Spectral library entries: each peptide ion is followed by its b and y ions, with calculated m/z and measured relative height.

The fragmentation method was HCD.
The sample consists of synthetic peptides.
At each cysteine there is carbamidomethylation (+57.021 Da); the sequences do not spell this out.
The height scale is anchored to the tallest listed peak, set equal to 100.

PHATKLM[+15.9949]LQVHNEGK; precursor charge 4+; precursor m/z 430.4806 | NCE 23
147.1128 4 y1
204.1343 17 y2
235.1190 40 b2
292.6430 5 y5²⁺
306.1561 1 b3
324.6950 3 b6²⁺
333.1768 3 y3
395.5413 8 y10³⁺
424.9009 14 b11³⁺
438.2396 6 y11³⁺
447.2198 15 y4
454.7548 1 b8²⁺
462.7485 5 y8²⁺
462.9152 9 b12³⁺
471.9221 13 y12³⁺
495.6012 100 y13³⁺
505.9294 23 b13³⁺
518.7841 4 b9²⁺
524.9366 14 b14³⁺
535.2987 6 b5
536.2662 8 y9²⁺
541.2875 76 y14³⁺
568.3182 5 b10²⁺
584.2787 5 y5
592.8082 4 y10²⁺
656.8557 3 y11²⁺
683.3471 3 y6
707.3796 3 y12²⁺

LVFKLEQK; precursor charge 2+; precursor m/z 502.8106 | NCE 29
147.1128 31 y1
213.1598 30 b2
275.1714 14 y2
323.2001 4 y5²⁺
396.7343 46 y6²⁺
404.2140 6 y3
446.2686 61 y7²⁺
488.3231 8 b4
517.2980 25 y4
601.4072 4 b5
645.3930 32 y5
730.4498 6 b6
792.4614 100 y6
858.5084 5 b7
891.5298 21 y7

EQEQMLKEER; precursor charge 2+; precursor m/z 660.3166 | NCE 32
175.1190 41 y1
258.1085 50 b2
304.1616 75 y2
387.1510 6 b3
433.2041 53 y3
467.2448 9 y7²⁺
515.2096 3 b4
531.7661 25 y8²⁺
561.2991 81 y4
595.7953 22 y9²⁺
646.2501 9 b5
674.3832 81 y5
759.3342 6 b6
805.4236 81 y6
933.4822 66 y7
1016.4717 3 b8
1062.5248 100 y8

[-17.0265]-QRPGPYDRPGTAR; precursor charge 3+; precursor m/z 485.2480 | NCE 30
175.1190 10 y1
251.1426 8 y5²⁺
268.1404 45 b2
329.1932 34 y6²⁺
347.2037 2 y3
386.7067 2 y7²⁺
404.2252 3 y4
422.2146 7 b4
477.2330 34 b8²⁺
501.2780 33 y5
516.7647 7 y9²⁺
545.2755 10 y10²⁺
593.8018 100 y11²⁺
604.7940 4 b11²⁺
640.3126 12 b12²⁺
682.3307 5 b6
797.3577 17 b7

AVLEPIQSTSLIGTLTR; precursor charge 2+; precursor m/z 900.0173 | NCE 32
171.1128 31 b2
175.1190 5 y1
276.1666 4 y2
284.1969 31 b3
389.2507 5 y3
413.2395 10 b4
490.2984 3 y4
510.2922 3 b5
547.3198 31 y5
588.8328 2 y11²⁺
623.3763 2 b6
660.4039 17 y6
693.9012 22 y13²⁺
751.4349 1 b7
758.4225 1 y14²⁺
773.4880 9 y7
860.5200 19 y8
961.5677 19 y9
1048.5997 47 y10
1176.6583 39 y11
1289.7423 9 y12
1386.7952 100 y13
1515.8376 9 y14
1628.9218 2 y15

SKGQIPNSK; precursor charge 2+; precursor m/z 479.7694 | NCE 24
147.1128 3 y1
216.1343 36 b2
234.1448 5 y2
273.1557 3 b3
401.2143 4 b4
436.2534 12 y8²⁺
445.2405 56 y4
514.2984 19 b5
558.3246 13 y5
686.3832 5 y6
725.3940 4 b7
743.4046 100 y7
812.4261 4 b8

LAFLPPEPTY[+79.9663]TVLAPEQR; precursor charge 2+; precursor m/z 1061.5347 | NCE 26
332.1969 8 b3
445.2809 2 b4
529.2729 7 y4
542.3337 1 b5
600.3100 3 y5
768.4291 1 b7
839.3978 100 y14²⁺
895.9399 3 y15²⁺
1354.6403 4 y11
1580.7356 2 y13
1677.7883 6 y14

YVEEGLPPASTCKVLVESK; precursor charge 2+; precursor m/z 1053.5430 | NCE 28
234.1448 8 y2
263.1390 6 b2
363.1874 9 y3
392.1816 5 b3
462.2558 6 y4
521.2242 3 b4
575.3399 7 y5
578.2457 13 b5
691.3297 32 b6
708.3818 94 y13²⁺
764.9238 2 y14²⁺
793.4346 8 y15²⁺
857.9558 3 y16²⁺
922.4771 7 y17²⁺
956.4724 2 b9
1150.6136 3 y10
1318.7035 8 y12
1415.7562 100 y13

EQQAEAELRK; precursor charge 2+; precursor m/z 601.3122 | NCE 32
147.1128 15 y1
258.1085 31 b2
303.2139 6 y2
386.1670 9 b3
408.7323 8 y7²⁺
416.2980 26 y3
457.2041 4 b4
472.7616 17 y8²⁺
536.7909 7 y9²⁺
545.3406 21 y4
616.3777 68 y5
745.4203 72 y6
816.4574 100 y7
944.5160 90 y8
1055.5116 7 b9
1072.5746 4 y9

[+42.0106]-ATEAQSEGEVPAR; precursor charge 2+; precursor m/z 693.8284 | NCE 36
175.1190 32 y1
215.1026 22 b2
246.1561 4 y2
343.2088 100 y3
344.1452 61 b3
415.1823 30 b4
442.2773 44 y4
543.2409 4 b5
571.3198 6 y5
628.3413 51 y6
630.2729 4 b6
757.3839 22 y7
816.3370 2 b8
844.4159 71 y8
972.4745 38 y9
1043.5116 29 y10
1172.5542 5 y11

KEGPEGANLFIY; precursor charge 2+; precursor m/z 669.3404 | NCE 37
182.0812 36 y1
258.1448 3 b2
295.1652 29 y2
315.1663 2 b3
335.1638 2 b7²⁺
392.1852 8 b8²⁺
448.7273 11 b9²⁺
522.2615 2 b10²⁺
541.2617 11 b5
598.2831 8 b6
669.3203 22 b7
783.3632 87 b8
896.4472 100 b9
1043.5156 67 b10
1156.5997 4 b11

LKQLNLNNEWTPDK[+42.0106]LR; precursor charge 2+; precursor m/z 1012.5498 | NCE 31
175.1190 11 y1
242.1863 31 b2
370.2449 41 b3
458.3085 44 y3
483.3289 8 b4
670.3882 100 y5
771.4359 41 y6
956.0078 20 y15²⁺
957.5153 57 y7
1086.5579 29 y8
1200.6007 42 y9
1314.6437 68 y10
1427.7278 46 y11
1541.7706 42 y12
1654.8547 27 y13